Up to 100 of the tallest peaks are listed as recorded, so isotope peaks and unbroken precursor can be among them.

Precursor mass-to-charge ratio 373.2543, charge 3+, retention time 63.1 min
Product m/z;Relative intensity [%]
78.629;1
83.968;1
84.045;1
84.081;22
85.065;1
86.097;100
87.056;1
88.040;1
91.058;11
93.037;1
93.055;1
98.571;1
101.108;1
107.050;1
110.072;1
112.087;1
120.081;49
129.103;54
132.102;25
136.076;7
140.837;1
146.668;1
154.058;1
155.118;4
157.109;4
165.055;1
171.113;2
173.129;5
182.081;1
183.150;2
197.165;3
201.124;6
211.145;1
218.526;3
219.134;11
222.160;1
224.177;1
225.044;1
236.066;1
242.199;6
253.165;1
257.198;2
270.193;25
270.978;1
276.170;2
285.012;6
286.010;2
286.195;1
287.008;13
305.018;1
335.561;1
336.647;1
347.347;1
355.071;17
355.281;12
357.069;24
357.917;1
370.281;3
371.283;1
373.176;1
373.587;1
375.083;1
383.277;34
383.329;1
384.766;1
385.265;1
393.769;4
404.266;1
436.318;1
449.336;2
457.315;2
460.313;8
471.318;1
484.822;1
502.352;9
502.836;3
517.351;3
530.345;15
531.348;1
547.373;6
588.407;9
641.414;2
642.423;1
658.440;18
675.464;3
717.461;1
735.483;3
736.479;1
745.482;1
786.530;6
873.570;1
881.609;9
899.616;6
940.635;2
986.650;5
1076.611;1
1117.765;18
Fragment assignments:
| m/z | ion |
|---|---|
| 132.102 | y1 |
| 219.134 | y2 |
| 460.313 | y4 |
| 588.407 | y5 |
| 735.483 | y6 |
| 270.193 | b2 |
| 383.277 | b3 |
| 530.345 | b4 |
| 658.440 | b5 |
| 786.530 | b6 |
| 393.769 | b6^2+ |
| 899.616 | b7 |
| 986.650 | b8 |
| 201.124 | y2-H2O |
| 286.195 | y5-NH3^2+ |
| 717.461 | y6-H2O |
| 253.165 | b2-NH3 |
| 641.414 | b5-NH3 |
| 384.766 | b6-H2O^2+ |
| 881.609 | b7-H2O |
| 484.822 | b8-H2O^2+ |
| 242.199 | a2 |
| 355.281 | a3 |
| 502.352 | a4 |
| 257.198 | int KK |
| 276.170 | int FK |
| 370.281 | int KKI |
| 404.266 | int FKK |
| 457.315 | int KKIS |
| 517.351 | int LFKK |
| 84.081 | immonium K-NH3 |
| 86.097 | immonium L/I |
| 101.108 | immonium K |
| 112.087 | immonium R-NH3 |
| 120.081 | immonium F |
| 371.283 | int KKI 13C |
| 531.348 | b4 13C |
| 642.423 | b5-NH3 13C |
| 736.479 | y6 13C |
Rank 1: RLLFKKISL (99%)
Modified residues: none | Calculated monoisotopic mass: 1116.7383 Da | Mass error: +2.5 ppm | Intensity explained: 65% | Species: Homo sapiens | Neutral mass: 1116.741 Da

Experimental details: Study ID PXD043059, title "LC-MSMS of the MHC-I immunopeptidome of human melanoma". Sample species: Homo sapiens. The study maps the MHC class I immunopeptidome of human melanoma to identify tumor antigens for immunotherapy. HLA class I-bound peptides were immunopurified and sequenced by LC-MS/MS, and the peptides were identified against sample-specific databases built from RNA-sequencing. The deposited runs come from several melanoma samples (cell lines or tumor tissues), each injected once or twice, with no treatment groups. Sample details: extract: MHC class I immunoprecipitated peptides. A protease was not used on the sample before the peptides were measured. The data come from orbitrap.